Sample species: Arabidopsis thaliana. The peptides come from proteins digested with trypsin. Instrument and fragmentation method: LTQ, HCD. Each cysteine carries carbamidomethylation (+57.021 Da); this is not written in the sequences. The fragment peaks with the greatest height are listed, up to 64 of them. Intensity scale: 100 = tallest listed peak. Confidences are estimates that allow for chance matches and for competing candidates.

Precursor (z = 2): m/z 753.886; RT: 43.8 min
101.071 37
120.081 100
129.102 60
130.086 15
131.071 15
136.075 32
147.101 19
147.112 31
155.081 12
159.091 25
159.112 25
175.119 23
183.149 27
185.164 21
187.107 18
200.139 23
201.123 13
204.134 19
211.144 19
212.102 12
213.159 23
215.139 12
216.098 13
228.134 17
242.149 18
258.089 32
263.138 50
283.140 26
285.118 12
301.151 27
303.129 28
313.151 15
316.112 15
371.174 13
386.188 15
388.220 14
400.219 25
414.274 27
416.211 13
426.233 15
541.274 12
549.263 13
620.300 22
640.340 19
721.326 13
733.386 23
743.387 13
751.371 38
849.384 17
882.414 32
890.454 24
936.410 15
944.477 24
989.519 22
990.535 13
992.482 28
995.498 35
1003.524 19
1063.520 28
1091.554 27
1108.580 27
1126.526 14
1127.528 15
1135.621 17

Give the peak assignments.
120.081 = immonium F, 129.102 = y1-H2O, 101.071 = immonium Q, 147.112 = y1, 303.129 = b3, 1091.554 = y9, 414.274 = y4, 159.091 = immonium W, 944.477 = y8, 204.134 = y2, 187.107 = y2-NH3, 130.086 = y1-NH3, 388.220 = a4, 416.211 = b4, 285.118 = b3-H2O

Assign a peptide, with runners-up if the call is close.
STNIFWQESPIGK, probability 99%

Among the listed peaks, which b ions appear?
b3 and b4.

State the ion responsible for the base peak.
The m/z 120.081 peak is immonium F, meaning the immonium ion of phenylalanine.

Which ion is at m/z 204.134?
The signal at m/z 204.134 corresponds to y2, namely the last 2 residues (GK), charge 1+.